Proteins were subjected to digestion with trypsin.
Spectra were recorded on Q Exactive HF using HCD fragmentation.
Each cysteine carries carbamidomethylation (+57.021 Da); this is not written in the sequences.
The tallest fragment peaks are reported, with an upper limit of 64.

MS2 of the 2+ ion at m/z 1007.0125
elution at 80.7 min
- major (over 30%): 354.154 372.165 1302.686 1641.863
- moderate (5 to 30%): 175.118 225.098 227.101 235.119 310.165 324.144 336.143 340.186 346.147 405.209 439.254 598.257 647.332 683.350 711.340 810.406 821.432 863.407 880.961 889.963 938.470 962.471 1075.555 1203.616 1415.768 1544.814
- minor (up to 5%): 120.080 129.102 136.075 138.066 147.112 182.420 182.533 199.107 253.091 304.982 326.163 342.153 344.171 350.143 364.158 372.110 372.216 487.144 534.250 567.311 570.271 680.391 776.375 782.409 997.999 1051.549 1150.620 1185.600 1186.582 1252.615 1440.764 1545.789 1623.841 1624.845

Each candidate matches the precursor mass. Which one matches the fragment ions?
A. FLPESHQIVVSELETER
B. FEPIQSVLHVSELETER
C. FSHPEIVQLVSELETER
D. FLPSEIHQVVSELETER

C.

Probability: 99%
Interpreted peaks: Imm-F (120.080); y_1+ (175.118); internal PE-CO (199.107); internal SH (225.098); internal PE (227.101); internal HP (235.119); internal PEI (340.186); a_3+ (344.171); internal HPE-H2O (346.147); b_3-H2O+ (354.154); internal HPE (364.158); b_3+ (372.165); y_3+ (405.209); internal PEIV (439.254); y_4+ (534.250); internal PEIVQ (567.311); b_5+ (598.257); y_5+ (647.332); internal PEIVQL (680.391); a_6+ (683.350); b_6+ (711.340); y_6+ (776.375); b_7+ (810.406); y_14++ (821.432); y_7+ (863.407); y_15-H2O++ (880.961); y_15++ (889.963); b_8+ (938.470); y_8+ (962.471); precursor-H2O++ (997.999); b_9+ (1051.549); y_9+ (1075.555); b_10+ (1150.620); y_10-H2O+ (1185.600); y_10-NH3+ (1186.582); y_10+ (1203.616); y_11+ (1302.686); y_12+ (1415.768); y_13+ (1544.814); y_14-H2O+ (1623.841); y_14-NH3+ (1624.845); y_14+ (1641.863)